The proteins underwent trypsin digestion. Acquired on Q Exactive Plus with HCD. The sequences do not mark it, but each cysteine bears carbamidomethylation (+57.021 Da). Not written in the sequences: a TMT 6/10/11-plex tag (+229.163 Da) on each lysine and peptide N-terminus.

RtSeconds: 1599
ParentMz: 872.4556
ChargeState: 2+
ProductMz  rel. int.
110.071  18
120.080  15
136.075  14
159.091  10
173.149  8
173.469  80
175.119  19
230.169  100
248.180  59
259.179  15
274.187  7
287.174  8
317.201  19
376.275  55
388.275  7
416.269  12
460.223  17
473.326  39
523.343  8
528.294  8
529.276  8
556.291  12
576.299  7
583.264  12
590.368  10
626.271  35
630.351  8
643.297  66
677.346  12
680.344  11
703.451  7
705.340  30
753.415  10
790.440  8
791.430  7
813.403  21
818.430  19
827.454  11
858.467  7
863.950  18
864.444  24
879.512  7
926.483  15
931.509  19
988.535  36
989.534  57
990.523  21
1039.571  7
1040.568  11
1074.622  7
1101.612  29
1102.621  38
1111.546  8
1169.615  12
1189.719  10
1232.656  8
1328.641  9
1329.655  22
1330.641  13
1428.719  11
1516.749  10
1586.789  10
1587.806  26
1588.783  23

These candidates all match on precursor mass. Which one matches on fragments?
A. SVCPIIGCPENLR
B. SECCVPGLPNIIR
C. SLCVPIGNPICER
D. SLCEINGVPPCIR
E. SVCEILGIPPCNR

Candidate E: SVCEILGIPPCNR.

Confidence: very high
Marked peaks:
175.119  y1
230.169  tag ion
317.201  b1
388.275  a2
416.269  b2
576.299  b3
626.271  y5-NH3
643.297  y5
677.346  a4
705.340  b4
813.403  y7
818.430  b5
863.950  precursor-NH3^2
864.444  precursor-NH3^2 iso1
926.483  y8
931.509  b6
988.535  b7
1039.571  y9
1101.612  b8
1102.621  b8 iso1
1328.641  y11